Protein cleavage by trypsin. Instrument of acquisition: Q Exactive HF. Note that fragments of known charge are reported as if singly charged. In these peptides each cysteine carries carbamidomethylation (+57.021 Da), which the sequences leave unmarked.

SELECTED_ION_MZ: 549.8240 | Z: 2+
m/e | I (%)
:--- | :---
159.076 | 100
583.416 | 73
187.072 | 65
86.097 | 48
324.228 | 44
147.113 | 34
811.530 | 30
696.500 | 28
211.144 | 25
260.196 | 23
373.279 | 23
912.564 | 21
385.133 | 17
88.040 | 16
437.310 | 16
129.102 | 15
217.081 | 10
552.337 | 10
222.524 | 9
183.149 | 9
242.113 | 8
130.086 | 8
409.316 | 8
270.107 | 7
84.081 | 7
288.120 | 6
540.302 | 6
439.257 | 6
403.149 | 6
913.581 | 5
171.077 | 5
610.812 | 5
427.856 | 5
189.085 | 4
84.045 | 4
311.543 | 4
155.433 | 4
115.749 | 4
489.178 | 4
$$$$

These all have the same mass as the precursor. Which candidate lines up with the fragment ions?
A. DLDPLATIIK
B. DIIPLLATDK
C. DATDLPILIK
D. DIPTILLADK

The answer is C. Totals of matched b and y ions: 3 for A, 3 for B, 10 for C and 2 for D.

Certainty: 99%
Ion assignments: y1 at 147.113, y2 at 260.196, y3 at 373.279, y5 at 583.416, y6 at 696.500, y7 at 811.530, y8 at 912.564, b2 at 187.072, b3 at 288.120, b4 at 403.149, y1-H2O at 129.102, y1-NH3 at 130.086, b3-H2O at 270.107, b4-H2O at 385.133, a1 at 88.040, a2 at 159.076, internal-LP-CO at 183.149, internal-LP at 211.144, internal-TD at 217.081, internal-LPI at 324.228, internal-LPIL at 437.310, internal-DLPI at 439.257, Imm-K-NH3 at 84.081, Imm-L/I at 86.097